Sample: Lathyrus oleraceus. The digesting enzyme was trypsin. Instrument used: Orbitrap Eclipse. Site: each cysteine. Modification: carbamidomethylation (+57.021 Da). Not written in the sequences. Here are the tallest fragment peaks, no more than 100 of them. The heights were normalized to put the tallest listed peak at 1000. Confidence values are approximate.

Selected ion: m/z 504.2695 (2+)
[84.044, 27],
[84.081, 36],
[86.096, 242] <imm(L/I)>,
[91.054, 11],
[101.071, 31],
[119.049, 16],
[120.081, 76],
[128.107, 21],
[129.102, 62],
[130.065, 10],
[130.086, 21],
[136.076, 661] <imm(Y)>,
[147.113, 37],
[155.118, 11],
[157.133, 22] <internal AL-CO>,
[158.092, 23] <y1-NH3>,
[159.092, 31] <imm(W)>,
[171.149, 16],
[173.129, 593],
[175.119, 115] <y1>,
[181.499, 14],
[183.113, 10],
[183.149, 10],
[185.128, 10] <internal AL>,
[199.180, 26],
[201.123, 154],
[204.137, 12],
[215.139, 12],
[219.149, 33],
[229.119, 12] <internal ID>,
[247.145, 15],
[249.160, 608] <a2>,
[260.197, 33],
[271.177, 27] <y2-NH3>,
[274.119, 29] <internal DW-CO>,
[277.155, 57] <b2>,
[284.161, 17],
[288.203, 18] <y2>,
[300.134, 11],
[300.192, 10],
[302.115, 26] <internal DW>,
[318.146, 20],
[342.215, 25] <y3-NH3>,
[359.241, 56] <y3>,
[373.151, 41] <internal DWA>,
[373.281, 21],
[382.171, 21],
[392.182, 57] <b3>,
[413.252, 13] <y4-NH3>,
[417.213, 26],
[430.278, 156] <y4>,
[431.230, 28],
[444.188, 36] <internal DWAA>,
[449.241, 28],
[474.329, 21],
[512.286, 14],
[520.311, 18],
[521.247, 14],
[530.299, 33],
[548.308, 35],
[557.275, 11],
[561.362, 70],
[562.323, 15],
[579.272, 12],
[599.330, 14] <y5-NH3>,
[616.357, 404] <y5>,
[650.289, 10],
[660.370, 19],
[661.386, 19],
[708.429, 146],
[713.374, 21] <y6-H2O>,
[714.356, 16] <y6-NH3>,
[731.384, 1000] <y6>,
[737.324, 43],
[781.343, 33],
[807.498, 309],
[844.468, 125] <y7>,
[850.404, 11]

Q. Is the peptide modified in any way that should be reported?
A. No modification to report.

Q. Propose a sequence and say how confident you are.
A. YIDWAALR (confidence 99%)
Likely co-fragmented peptide: TVVFSTLIK (2+, m/z 504.31): y1 147.11, b2 201.12, y2 260.20, b3 300.19, y3 373.28, y4 474.33, y5 561.36, y6 708.43, y7 807.50